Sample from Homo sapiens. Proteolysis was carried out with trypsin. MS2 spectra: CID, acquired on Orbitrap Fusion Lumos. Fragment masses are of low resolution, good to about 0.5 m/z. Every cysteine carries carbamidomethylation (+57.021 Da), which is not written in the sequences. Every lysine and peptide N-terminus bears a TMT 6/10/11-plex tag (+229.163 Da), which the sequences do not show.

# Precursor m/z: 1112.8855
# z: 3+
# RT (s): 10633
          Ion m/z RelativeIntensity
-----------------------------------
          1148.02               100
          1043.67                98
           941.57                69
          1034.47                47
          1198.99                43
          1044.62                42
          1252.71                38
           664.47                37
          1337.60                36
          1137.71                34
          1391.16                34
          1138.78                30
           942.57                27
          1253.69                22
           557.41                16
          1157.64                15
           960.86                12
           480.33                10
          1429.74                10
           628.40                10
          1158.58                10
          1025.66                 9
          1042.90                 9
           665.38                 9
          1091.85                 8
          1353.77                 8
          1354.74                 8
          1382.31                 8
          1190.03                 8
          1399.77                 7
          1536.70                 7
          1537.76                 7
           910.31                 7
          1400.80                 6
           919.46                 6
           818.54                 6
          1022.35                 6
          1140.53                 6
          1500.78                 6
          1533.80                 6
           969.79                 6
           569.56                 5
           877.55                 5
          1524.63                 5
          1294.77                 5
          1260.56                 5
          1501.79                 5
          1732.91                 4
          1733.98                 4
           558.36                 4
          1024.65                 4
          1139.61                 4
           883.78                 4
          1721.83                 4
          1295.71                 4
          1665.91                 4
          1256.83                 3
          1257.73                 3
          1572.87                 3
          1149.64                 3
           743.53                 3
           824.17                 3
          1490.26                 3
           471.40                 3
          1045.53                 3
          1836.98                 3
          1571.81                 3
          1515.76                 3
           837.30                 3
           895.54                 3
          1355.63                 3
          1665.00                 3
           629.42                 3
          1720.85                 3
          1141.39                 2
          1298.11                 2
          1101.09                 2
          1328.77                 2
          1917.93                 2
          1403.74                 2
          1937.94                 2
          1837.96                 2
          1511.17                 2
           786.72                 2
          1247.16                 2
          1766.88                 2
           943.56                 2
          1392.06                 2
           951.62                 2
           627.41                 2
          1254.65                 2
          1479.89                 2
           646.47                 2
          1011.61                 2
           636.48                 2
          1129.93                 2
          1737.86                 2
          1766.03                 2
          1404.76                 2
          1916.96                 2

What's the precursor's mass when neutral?
3335.635 Da, where the mass equals 3 times (m/z − 1.00728).

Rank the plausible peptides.
SYPSPGPQPPGPSWTATFDPVPTDAPTSPR (high)

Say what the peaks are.
y(9)++ 471.40, b(2) 480.33, y(5) 557.41, y(5) M+1 558.36, y(6) 628.40, y(6) M+1 629.42, b(4) 664.47, b(4) M+1 665.38, y(15)++ 786.72, b(6) 818.54, y(9) 941.57, y(9) M+1 942.57, b(17)-H2O++ 960.86, b(8)-H2O 1025.66, b(18)++ 1042.90, b(8) 1043.67, b(8) M+1 1044.62, b(19)-H2O++ 1091.85, y(11) 1137.71, y(11) M+1 1138.78, y(22)++ 1148.02, b(21)++ 1198.99, b(22)++ 1247.16, y(12) 1252.71, y(12) M+1 1253.69, b(11) 1294.77, b(11) M+1 1295.71, y(26)++ 1337.60, b(25)++ 1391.16, y(13) 1399.77, y(13) M+1 1400.80, y(14) 1500.78, y(15) 1571.81, b(29)-H2O++ 1572.87, b(14) 1665.00, b(15) 1766.03, b(15) M+1 1766.88, b(16) 1836.98, b(16) M+1 1837.96

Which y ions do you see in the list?
y5, y6, y9, y11, y12, y13, y14, y15, y22 and y26.

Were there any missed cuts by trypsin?
Missed cleavages: none.